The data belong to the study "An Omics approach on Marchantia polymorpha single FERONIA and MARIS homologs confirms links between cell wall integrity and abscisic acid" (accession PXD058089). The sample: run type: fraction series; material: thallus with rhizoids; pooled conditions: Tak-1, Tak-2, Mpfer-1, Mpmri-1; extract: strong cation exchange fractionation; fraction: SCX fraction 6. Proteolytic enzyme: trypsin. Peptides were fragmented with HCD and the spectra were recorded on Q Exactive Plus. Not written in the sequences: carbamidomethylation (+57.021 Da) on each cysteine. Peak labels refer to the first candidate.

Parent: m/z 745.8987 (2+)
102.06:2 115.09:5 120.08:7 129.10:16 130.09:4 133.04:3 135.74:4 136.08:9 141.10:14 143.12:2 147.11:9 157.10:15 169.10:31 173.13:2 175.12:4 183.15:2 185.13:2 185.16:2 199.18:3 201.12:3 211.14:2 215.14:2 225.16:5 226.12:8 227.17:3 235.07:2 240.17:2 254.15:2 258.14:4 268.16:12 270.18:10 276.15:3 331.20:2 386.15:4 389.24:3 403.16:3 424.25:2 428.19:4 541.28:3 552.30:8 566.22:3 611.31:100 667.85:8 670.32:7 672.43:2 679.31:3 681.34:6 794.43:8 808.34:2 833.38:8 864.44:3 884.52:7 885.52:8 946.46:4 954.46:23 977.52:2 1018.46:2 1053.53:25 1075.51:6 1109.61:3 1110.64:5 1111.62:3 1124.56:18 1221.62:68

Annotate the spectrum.
- y(1), 147.11
- y(2), 276.15
- y(3), 389.24
- y(4), 552.30
- y(5), 681.34
- y(6), 794.43
- y(7), 954.46
- y(8), 1053.53
- y(9), 1124.56
- y(10), 1221.62
- y(10)(2+), 611.31
- y(11)(2+), 667.85
- b(2), 157.10
- b(3), 270.18
- y(1)-NH3, 130.09
- y(2)-H2O, 258.14
- a(2), 129.10
- internal PA-CO, 141.10
- internal PA, 169.10
- internal IP-CO, 183.15
- internal IP, 211.14
- internal PAV, 268.16
- internal CLE, 403.16
- internal PAVC, 428.19
- internal PAVCL, 541.28
- internal CLEY, 566.22
- internal PAVCLE, 670.32
- imm E, 102.06
- imm C(cam), 133.04
- imm Y, 136.08

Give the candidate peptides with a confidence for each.
GVIPAVCLEYLEK, confident, 99%